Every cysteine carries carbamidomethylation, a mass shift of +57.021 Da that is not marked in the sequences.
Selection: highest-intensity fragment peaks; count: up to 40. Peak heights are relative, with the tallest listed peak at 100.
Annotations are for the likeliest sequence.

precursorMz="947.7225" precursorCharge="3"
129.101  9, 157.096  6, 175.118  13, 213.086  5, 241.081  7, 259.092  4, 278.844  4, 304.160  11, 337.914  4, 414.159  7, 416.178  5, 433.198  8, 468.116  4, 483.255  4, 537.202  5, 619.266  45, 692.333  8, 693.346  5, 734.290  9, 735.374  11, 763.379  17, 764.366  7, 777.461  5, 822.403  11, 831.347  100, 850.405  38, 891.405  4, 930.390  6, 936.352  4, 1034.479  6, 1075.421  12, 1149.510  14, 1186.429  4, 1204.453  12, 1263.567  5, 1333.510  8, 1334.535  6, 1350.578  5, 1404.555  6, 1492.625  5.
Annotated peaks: 129.101 [a2], 157.096 [b2], 175.118 [y1], 213.086 [internal-DP], 241.081 [internal-EE-H2O], 259.092 [internal-EE], 304.160 [y2], 414.159 [internal-PSDN], 416.178 [y7++], 433.198 [y3], 619.266 [y5], 692.333 [b6], 734.290 [y6], 735.374 [a7], 763.379 [b7], 822.403 [a8], 831.347 [y7], 850.405 [b8], 1034.479 [b10], 1075.421 [y9], 1149.510 [b11], 1186.429 [y10-H2O], 1204.453 [y10], 1263.567 [b12], 1333.510 [y11], 1334.535 [y24-NH3++], 1350.578 [b13], 1404.555 [y12]
Candidate peptides: {"GVERSYASPSDNSSAEEEDPDGEEER": "99%"}
PTMs: none | Calculated mass: 2840.1493 Da | Precursor mass error: -1.3 ppm | Order taken from the database: G1-V2, E3-Y6, P9-S10, E18-D19, G22-E23

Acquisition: Experimental condition: run type: standard. The fragmentation method was HCD. No biological sample was used; the peptides were synthesised.